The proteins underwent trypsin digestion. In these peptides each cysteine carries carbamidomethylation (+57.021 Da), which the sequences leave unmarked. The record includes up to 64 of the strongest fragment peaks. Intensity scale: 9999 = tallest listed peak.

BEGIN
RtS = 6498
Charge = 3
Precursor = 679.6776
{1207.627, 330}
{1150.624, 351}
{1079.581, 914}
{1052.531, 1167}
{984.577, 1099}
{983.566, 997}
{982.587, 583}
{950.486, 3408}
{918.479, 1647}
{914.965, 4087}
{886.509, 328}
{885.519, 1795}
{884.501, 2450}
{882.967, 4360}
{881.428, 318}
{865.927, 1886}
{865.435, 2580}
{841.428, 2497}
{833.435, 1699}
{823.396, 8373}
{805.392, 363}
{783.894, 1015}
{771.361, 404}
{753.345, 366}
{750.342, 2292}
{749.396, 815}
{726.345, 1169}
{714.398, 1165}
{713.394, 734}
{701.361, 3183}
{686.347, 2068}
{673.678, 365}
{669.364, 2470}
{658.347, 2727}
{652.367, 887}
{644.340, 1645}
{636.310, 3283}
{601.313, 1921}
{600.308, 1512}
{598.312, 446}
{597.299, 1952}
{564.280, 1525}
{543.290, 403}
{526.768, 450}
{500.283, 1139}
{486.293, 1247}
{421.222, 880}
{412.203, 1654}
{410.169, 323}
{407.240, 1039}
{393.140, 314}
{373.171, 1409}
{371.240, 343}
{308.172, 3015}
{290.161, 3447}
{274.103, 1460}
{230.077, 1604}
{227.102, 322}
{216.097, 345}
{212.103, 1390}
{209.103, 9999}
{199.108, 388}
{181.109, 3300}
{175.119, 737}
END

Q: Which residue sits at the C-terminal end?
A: Arginine, written R.

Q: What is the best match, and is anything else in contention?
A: HAVVNDLPLGRN(deam)ADEM(ox)LR
Confidence: confident

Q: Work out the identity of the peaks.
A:
175.119	y1
564.280	y4
750.342	y6
701.361	y12²⁺
865.435	y15²⁺
914.965	y16²⁺
950.486	y17²⁺
209.103	b2
308.172	b3
407.240	b4
636.310	b6
749.396	b7
644.340	b12²⁺
371.240	y3-CH4SO
500.283	y4-CH4SO
686.347	y6-CH4SO
669.364	y12-CH4SO²⁺
833.435	y15-CH4SO²⁺
882.967	y16-CH4SO²⁺
918.479	y17-CH4SO²⁺
290.161	b3-H2O
181.109	a2
658.347	prec-CH4SO³⁺
673.678	prec-H2O³⁺
230.077	ND internal

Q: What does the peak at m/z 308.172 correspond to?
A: Assignment for m/z 308.172: b3, i.e. the first 3 residues (HAV), charge 1+.

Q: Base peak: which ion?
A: m/z 209.103: b2, the first 2 residues (HA), charge 1+.

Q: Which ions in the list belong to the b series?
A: b2, b3, b4, b6, b7 and b12.